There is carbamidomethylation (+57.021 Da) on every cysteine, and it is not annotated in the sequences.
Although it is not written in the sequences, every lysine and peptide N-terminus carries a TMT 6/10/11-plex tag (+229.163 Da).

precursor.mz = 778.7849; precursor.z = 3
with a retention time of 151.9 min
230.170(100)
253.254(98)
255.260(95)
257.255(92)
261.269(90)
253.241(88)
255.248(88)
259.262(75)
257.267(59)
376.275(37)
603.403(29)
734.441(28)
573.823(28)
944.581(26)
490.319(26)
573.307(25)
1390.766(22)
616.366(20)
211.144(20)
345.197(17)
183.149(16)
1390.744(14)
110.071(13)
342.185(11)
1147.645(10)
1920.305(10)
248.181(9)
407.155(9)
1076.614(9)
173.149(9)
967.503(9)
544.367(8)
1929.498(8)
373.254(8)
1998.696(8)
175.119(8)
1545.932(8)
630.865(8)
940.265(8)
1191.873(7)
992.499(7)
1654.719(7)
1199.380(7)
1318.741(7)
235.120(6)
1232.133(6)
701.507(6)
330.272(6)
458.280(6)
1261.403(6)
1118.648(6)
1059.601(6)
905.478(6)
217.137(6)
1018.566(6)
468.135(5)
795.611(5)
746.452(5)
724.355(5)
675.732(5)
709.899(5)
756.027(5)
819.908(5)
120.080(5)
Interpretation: DLDKESLMPLMLNK (firm)
Modifications: only the fixed ones
Chemical formula: C95[13C]12H183N20[15N]3O29S2
Theoretical neutral mass: 2333.3307 Da
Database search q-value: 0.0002
Species: Mytilus galloprovincialis
Neutral mass: 2333.333 Da
Fragment annotation:
230.170(100) (intact tag)
253.254(98) (?)
255.260(95) (?)
257.255(92) (?)
261.269(90) (?)
253.241(88) (?)
255.248(88) (?)
259.262(75) (?)
257.267(59) (?)
376.275(37) (y1)
603.403(29) (y3)
734.441(28) (y4)
573.823(28) (b6(2+))
944.581(26) (y6)
490.319(26) (y2)
573.307(25) (b3)
1390.766(22) (b8)
616.366(20) (?)
211.144(20) (?)
345.197(17) (b1)
183.149(16) (?)
1390.744(14) (?)
110.071(13) (?)
342.185(11) (?)
1147.645(10) (?)
1920.305(10) (?)
248.181(9) (?)
407.155(9) (?)
1076.614(9) (?)
173.149(9) (?)
967.503(9) (?)
544.367(8) (?)
1929.498(8) (?)
373.254(8) (?)
1998.696(8) (?)
175.119(8) (?)
1545.932(8) (?)
630.865(8) (?)
940.265(8) (?)
1191.873(7) (?)
992.499(7) (?)
1654.719(7) (?)
1199.380(7) (?)
1318.741(7) (?)
235.120(6) (?)
1232.133(6) (?)
701.507(6) (?)
330.272(6) (?)
458.280(6) (b2)
1261.403(6) (?)
1118.648(6) (?)
1059.601(6) (b5)
905.478(6) (?)
217.137(6) (?)
1018.566(6) (?)
468.135(5) (?)
795.611(5) (?)
746.452(5) (?)
724.355(5) (?)
675.732(5) (?)
709.899(5) (?)
756.027(5) (?)
819.908(5) (?)
120.080(5) (?)

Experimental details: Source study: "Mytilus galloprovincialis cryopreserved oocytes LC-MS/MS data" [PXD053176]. Source species: Mytilus galloprovincialis. Conditions of this sample: material: oocytes; multiplexed conditions: seawater control, DMSO 1.5 M, ethylene glycol 1.5 M, each cryoprotectant with flash freezing or monitored slow freezing; fraction: 7. Protein cleavage by trypsin. Mass spectrometer: LTQ Orbitrap Elite.